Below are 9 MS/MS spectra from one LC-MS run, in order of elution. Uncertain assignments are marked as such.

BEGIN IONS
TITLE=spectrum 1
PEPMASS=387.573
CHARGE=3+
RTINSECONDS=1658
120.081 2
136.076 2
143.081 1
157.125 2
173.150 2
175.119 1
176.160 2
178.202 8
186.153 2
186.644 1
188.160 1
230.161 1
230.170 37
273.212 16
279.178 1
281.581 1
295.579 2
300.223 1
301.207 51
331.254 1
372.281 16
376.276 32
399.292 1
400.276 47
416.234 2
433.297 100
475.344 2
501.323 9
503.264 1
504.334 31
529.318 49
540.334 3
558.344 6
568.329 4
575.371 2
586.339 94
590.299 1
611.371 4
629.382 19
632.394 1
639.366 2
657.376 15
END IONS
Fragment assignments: y1 (376.276); y2 (433.297); y3 (504.334); y4 (575.371); y5 (632.394); b1 (301.207); b2 (400.276); b3 (529.318); b4 (586.339); b5 (657.376); y4-NH3 (558.344); b4-H2O (568.329); b5-H2O (639.366); a1 (273.212); a2 (372.281); a3 (501.323); a5 (629.382); int(AA) (143.081); intact tag (230.170)
Top candidate: [TMT6plex]-AVEGAAGK[TMT6plex]
Posterior probability: 0.99
Mods: a TMT 6/10/11-plex tag on the N-terminus and a TMT 6/10/11-plex tag on K8; Chemical formula: C45[13C]8H91N11[15N]2O15; Cleavages seen: 7 of 7

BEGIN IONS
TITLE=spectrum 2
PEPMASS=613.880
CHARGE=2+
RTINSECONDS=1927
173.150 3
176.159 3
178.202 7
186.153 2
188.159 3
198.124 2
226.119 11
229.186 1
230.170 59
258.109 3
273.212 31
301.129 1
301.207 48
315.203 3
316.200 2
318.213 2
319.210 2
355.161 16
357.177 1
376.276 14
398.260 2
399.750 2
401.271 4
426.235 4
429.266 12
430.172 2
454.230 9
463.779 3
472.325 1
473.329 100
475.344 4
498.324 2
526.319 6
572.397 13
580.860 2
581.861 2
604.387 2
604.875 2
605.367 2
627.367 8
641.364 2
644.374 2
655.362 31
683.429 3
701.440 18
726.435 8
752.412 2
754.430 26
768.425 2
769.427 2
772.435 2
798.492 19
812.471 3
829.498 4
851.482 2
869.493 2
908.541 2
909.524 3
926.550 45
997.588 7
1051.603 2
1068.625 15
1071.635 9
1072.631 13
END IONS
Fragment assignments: y1 (376.276); y2 (475.344); y3 (604.387); y4 (701.440); y5 (798.492); y5++ (399.750); y6 (926.550); y6++ (463.779); b1 (301.207); b2 (429.266); b3 (526.319); b5 (752.412); b6 (851.482); y4-H2O (683.429); y6-H2O (908.541); y6-NH3 (909.524); a1 (273.212); a2 (401.271); a3 (498.324); p-H2O++ (604.875); p-NH3++ (605.367); intact tag (230.170)
Top candidate: [TMT6plex]-AQPPEVK[TMT6plex]
Posterior probability: 0.99
Mods: a TMT 6/10/11-plex tag on the N-terminus and a TMT 6/10/11-plex tag on K7; Chemical formula: C50[13C]8H97N11[15N]2O15; Cleavages seen: 6 of 6

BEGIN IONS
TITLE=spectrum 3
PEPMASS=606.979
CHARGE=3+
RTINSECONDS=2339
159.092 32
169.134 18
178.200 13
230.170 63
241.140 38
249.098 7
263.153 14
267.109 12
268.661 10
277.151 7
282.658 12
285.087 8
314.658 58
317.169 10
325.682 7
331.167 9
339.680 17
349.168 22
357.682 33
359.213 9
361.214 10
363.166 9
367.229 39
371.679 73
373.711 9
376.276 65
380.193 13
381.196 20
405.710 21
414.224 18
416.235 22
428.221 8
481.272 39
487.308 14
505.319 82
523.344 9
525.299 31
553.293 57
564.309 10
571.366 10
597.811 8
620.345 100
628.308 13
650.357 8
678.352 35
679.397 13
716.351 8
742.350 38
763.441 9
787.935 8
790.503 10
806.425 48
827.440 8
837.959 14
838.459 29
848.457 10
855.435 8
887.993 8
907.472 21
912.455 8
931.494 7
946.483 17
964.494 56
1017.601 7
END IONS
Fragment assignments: y1 (376.276); y2 (505.319); y3 (620.345); y4 (806.425); y5 (907.472); y6 (964.494); b1 (367.229); b2 (481.272); b2++ (241.140); b3 (628.308); b3++ (314.658); b4 (742.350); b4++ (371.679); b5 (855.435); b5++ (428.221); b6 (912.455); y2-H2O (487.308); y6-H2O (946.483); b3-CH4SO (564.309); b4-CH4SO (678.352); b4-NH3++ (363.166); b6-CH4SO (848.457); a5 (827.440); imm. W (159.092); intact tag (230.170)
Top candidate: [TMT6plex]-HNM[Oxidation]NIGTWDEK[TMT6plex]
Posterior probability: 0.99
Mods: a TMT 6/10/11-plex tag on the N-terminus, oxidation on M3 and a TMT 6/10/11-plex tag on K11; Chemical formula: C73[13C]8H125N19[15N]2O24S; Cleavages seen: 10 of 10

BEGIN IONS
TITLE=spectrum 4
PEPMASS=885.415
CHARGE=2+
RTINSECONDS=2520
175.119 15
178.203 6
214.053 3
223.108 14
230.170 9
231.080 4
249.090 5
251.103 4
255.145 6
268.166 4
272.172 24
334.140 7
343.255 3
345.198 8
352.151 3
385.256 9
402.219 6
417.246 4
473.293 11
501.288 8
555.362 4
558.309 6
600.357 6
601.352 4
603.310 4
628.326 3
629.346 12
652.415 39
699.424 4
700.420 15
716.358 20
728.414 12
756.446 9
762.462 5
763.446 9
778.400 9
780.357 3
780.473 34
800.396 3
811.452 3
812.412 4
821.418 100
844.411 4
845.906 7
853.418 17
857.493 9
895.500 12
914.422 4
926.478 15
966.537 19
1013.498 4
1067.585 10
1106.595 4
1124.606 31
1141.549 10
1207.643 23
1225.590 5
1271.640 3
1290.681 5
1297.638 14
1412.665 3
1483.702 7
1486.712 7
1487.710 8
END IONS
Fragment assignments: y1 (175.119); y3 (417.246); y6 (780.357); b1 (345.198); b2 (402.219); b3 (501.288); b4 (558.309); b5 (629.346); b6 (728.414); y6-CH4SO (716.358); b7-CH4SO (811.452); b8-CH4SO (926.478); a3 (473.293); a5 (601.352); a6 (700.420); p-CH4SO++ (853.418); intact tag (230.170)
Top candidate: [TMT6plex]-DGVGAVM[Oxidation]DSM[Oxidation]ELER
Posterior probability: 0.90
Mods: a TMT 6/10/11-plex tag on the N-terminus, oxidation on M7 and oxidation on M10; Chemical formula: C68[13C]4H121N18[15N]O28S2; Cleavages seen: 9 of 13

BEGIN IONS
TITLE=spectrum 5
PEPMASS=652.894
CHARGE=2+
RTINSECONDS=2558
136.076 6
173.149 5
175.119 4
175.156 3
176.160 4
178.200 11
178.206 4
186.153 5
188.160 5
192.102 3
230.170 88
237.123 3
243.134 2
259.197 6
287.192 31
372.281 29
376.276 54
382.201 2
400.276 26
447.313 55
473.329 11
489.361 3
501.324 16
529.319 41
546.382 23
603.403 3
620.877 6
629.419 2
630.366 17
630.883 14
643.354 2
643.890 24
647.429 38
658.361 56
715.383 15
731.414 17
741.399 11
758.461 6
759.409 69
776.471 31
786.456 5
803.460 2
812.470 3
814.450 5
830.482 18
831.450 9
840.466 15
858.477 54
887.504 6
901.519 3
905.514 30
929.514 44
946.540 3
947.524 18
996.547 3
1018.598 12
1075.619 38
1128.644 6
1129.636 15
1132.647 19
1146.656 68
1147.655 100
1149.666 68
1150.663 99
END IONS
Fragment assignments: y1 (376.276); y2 (447.313); y3 (546.382); y4 (647.429); y5 (776.471); y6 (905.514); y7 (1018.598); b1 (287.192); b2 (400.276); b3 (529.319); b4 (658.361); b5 (759.409); b6 (858.477); b7 (929.514); y4-H2O (629.419); y5-H2O (758.461); y6-H2O (887.504); b5-H2O (741.399); b6-H2O (840.466); a1 (259.197); a2 (372.281); a3 (501.324); a4 (630.366); a5 (731.414); a6 (830.482); a7 (901.519); p-H2O++ (643.890); int(LE) (243.134); intact tag (230.170)
Top candidate: [TMT6plex]-GLEETVAK[TMT6plex]
Posterior probability: 0.99
Mods: a TMT 6/10/11-plex tag on the N-terminus and a TMT 6/10/11-plex tag on K8; Chemical formula: C52[13C]8H103N11[15N]2O18; Cleavages seen: 7 of 7

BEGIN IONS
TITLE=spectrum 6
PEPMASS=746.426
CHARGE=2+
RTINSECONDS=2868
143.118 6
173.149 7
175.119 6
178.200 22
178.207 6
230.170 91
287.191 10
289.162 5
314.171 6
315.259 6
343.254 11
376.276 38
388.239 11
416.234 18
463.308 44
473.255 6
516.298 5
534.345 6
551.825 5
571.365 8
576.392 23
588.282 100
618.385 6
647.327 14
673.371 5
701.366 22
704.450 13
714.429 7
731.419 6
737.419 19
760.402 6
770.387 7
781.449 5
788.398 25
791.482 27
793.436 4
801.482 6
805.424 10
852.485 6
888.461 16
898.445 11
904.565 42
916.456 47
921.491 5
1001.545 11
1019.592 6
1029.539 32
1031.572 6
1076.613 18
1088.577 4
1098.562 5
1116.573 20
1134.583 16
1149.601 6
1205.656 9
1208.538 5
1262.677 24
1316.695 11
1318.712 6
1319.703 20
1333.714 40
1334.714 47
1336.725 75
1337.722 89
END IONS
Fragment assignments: y1 (376.276); y2 (463.308); y3 (576.392); y4 (704.450); y5 (791.482); y6 (904.565); y7 (1019.592); y8 (1076.613); y9 (1205.656); b1 (287.191); b2 (416.234); b3 (473.255); b4 (588.282); b5 (701.366); b6 (788.398); b7 (916.456); b8 (1029.539); b9 (1116.573); b6-H2O (770.387); b7-H2O (898.445); b9-H2O (1098.562); a2 (388.239); a5 (673.371); a6 (760.402); a7 (888.461); a8 (1001.545); a9 (1088.577); p-H2O++ (737.419); intact tag (230.170)
Top candidate: [TMT6plex]-GEGDLSQLSK[TMT6plex]
Posterior probability: 0.99
Mods: a TMT 6/10/11-plex tag on the N-terminus and a TMT 6/10/11-plex tag on K10; Chemical formula: C58[13C]8H112N14[15N]2O22; Cleavages seen: 9 of 9

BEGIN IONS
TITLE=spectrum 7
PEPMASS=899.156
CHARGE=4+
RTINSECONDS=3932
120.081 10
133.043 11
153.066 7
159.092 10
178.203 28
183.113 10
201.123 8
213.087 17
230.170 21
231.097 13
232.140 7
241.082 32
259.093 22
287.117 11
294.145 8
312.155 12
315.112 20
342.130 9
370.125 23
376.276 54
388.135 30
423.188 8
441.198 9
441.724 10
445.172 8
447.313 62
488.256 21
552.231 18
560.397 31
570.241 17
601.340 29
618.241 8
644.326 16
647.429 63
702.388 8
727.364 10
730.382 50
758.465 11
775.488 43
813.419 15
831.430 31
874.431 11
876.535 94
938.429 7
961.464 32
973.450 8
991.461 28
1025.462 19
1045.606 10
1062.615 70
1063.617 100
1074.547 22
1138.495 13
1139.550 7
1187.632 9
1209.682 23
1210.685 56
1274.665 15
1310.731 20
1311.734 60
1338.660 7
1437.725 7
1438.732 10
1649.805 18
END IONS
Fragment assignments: y2 (232.140); y6 (644.326); y8 (938.429); y9 (1025.462); y12 (1338.660); b2 (488.256); b3 (601.340); b4 (730.382); b5 (831.430); b6 (991.461); b7 (1138.495); y7-CH4SO (727.364); y8-CH4SO (874.431); y9-CH4SO (961.464); y10-CH4SO (1074.547); y11-CH4SO (1187.632); y12-CH4SO (1274.665); y13-CH4SO (1437.725); y15-CH4SO (1649.805); b5-H2O (813.419); b6-H2O (973.450); a4 (702.388); imm. F (120.081); imm. C(cam) (133.043); intact tag (230.170); y13-CH4SO isotope (1438.732)
Top candidate: [TMT6plex]-EELETC[Carbamidomethyl]M[Oxidation]VNQSPGC[Carbamidomethyl]PDYSILSFM[Oxidation]GAFHGR
Posterior probability: 0.90
Mods: a TMT 6/10/11-plex tag on the N-terminus, carbamidomethylation on C6, oxidation on M7, carbamidomethylation on C14 and oxidation on M23; Chemical formula: C150[13C]4H234N39[15N]O51S4; Cleavages seen: 11 of 28

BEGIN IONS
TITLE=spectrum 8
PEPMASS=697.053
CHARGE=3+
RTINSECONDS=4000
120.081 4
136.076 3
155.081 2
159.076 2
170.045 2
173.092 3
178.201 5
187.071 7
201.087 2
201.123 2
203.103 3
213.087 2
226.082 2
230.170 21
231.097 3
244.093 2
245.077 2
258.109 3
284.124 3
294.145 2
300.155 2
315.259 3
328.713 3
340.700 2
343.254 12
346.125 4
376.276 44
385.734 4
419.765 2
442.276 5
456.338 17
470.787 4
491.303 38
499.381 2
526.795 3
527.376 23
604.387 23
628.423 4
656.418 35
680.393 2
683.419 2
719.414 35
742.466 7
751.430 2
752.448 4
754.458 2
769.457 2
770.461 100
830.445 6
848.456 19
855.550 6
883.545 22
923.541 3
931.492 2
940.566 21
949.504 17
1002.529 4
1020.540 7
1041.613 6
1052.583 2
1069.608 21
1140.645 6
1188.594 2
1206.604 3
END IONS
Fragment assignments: y1 (376.276); y2 (491.303); y3 (604.387); y4 (719.414); y5 (848.456); y6 (949.504); y7 (1020.540); y9 (1206.604); b1 (343.254); b2 (456.338); b3 (527.376); b4 (656.418); b5 (770.461); b6 (883.545); b7 (940.566); b8 (1069.608); b9 (1140.645); y5-H2O (830.445); y6-H2O (931.492); y7-H2O (1002.529); y9-H2O (1188.594); b5-H2O (752.448); b7-NH3 (923.541); b8-NH3 (1052.583); a1 (315.259); a3 (499.381); a4 (628.423); a5 (742.466); a6 (855.550); a8 (1041.613); int(AT-H2O) (155.081); int(GE-CO) (159.076); int(AT) (173.092); int(GE) (187.071); int(AE) (201.087); int(TE-CO) (203.103); int(TE-H2O) (213.087); int(EN-H2O) (226.082); int(TE) (231.097); int(EN) (244.093); int(ED) (245.077); int(GEA) (258.109); int(LGE) (300.155); int(TED) (346.125); intact tag (230.170)
Top candidate: [TMT6plex]-ILAENLGEATEDLDK[TMT6plex]
Posterior probability: 0.99
Mods: a TMT 6/10/11-plex tag on the N-terminus and a TMT 6/10/11-plex tag on K15; Chemical formula: C85[13C]8H155N19[15N]2O32; Cleavages seen: 14 of 14

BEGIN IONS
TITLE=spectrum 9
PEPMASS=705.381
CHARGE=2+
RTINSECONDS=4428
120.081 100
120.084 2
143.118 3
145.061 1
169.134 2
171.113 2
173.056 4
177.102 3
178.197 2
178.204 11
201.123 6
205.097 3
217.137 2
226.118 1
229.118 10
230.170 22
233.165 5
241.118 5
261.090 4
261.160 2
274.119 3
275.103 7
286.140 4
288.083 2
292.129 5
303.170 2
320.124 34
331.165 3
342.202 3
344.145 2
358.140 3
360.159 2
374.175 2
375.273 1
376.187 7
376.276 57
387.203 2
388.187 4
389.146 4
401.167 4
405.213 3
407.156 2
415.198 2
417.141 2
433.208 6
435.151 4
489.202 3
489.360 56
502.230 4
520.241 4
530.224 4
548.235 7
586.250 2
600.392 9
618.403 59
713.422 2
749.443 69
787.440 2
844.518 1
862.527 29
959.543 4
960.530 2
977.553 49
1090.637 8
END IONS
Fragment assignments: y1 (376.276); y2 (489.360); y3 (618.403); y4 (749.443); y5 (862.527); b2 (261.090); b4 (435.151); b5 (548.235); y3-H2O (600.392); y5-H2O (844.518); b4-H2O (417.141); b5-H2O (530.224); a3 (320.124); a4 (407.156); a5 (520.241); int(SI) (201.123); int(LME) (374.175); intact tag (230.170)
Top candidate: [Acetyl]-M[Oxidation]ASSILMEIK[TMT6plex]
Posterior probability: 0.45
Also possible: [Acetyl]-M[Oxidation]ASSILEMIK[TMT6plex], 0.30
These differ by one swap of neighbours.

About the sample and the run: Origin (species): Mus musculus. The sample: run type: fraction series; material: liver; genotype: Hlcs floxed; time: 24 h fasted; tmt mix: eGFP-injected control and iCre-injected Hlcs liver knockout; fraction: 14. Peptides were produced with trypsin as the protease. Mass spectrometer Orbitrap Fusion Lumos, fragmentation HCD.